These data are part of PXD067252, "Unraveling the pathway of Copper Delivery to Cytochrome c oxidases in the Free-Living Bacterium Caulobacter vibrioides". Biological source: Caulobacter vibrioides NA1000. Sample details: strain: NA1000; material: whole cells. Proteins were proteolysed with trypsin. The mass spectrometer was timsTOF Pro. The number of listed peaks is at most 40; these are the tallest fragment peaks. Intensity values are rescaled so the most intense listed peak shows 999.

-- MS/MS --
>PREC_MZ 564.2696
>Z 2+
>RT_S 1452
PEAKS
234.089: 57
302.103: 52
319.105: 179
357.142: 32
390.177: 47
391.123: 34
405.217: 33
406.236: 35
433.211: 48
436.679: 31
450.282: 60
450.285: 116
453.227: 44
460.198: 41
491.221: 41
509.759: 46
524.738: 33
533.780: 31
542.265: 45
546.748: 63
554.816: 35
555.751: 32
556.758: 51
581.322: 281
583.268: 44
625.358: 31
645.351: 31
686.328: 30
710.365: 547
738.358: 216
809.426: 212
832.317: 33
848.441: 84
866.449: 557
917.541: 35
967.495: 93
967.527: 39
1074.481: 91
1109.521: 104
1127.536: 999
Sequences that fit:
1) C(cam)TGVEMFRK - very high
Mods: carbamidomethylation on C1
Chemical formula: C47H78N14O14S2
Cleavages seen: 7 of 8
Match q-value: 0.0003
Cleavage: one end was not made by the enzyme
Annotation:
a2 234.089
b3 319.105
y6^2+ 405.217
y3 450.282
b8^2+ 491.221
prec-NH3^2+ 555.751
y4 581.322
y5 710.365
y6 809.426
y7-H2O 848.441
y7 866.449
y8 967.495